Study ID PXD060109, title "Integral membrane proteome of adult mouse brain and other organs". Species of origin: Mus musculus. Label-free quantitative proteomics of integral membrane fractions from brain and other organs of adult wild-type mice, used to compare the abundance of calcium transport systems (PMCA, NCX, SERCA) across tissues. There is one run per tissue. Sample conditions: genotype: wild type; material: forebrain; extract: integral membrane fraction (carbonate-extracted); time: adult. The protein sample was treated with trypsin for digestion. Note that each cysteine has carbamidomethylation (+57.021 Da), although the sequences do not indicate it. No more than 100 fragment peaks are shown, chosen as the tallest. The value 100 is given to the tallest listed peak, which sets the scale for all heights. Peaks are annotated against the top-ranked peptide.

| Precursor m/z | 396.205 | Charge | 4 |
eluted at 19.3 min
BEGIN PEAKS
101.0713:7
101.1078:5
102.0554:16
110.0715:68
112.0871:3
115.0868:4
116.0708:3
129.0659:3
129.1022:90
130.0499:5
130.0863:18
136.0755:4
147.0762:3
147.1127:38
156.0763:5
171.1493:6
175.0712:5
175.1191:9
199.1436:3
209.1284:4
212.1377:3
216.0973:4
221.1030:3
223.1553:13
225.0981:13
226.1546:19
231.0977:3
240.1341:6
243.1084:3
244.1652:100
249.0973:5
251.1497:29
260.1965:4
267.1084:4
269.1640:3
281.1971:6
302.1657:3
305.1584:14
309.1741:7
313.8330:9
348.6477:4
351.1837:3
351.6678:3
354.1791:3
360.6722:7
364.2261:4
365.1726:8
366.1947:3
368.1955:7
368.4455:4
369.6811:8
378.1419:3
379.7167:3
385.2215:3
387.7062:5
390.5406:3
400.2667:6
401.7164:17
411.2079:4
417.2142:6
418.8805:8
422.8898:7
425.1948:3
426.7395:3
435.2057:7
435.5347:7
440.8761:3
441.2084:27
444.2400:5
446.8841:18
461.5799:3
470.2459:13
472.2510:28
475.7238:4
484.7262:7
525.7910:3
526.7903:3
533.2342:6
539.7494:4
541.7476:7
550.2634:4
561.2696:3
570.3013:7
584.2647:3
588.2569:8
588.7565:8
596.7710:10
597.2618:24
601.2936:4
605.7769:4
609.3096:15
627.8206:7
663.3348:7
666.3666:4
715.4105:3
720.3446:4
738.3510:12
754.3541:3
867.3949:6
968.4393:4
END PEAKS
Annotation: 147.1127 [y1 +K], 244.1652 [y2 +P], 715.4105 [y6], 426.7395 [y7++ +H], 472.2510 [b4], 601.2936 [b5 +E], 867.3949 [b7 +EH], 446.8841 [b11+++], 129.1022 [y1-H2O], 130.0863 [y1-NH3], 226.1546 [y2-H2O], 240.1341 [b2-NH3], 354.1791 [b3-NH3], 584.2647 [b5-NH3], 425.1948 [b7-H2O++], 101.1078 [a1], 385.2215 [internal-LRD], 101.0713 [imm(Q)], 102.0554 [imm(E)], 110.0715 [imm(H)], 112.0871 [imm(R-NH3)]
Match: KQNTEEHSLRDPK (very strong, 99%)
PTMs: none; Calculated mass: 1580.7907 Da; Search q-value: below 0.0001; Source protein: Zinc transporter ZIP12 (Slc39a12, Q5FWH7); Location: 277-289; Protein's organism: Mus musculus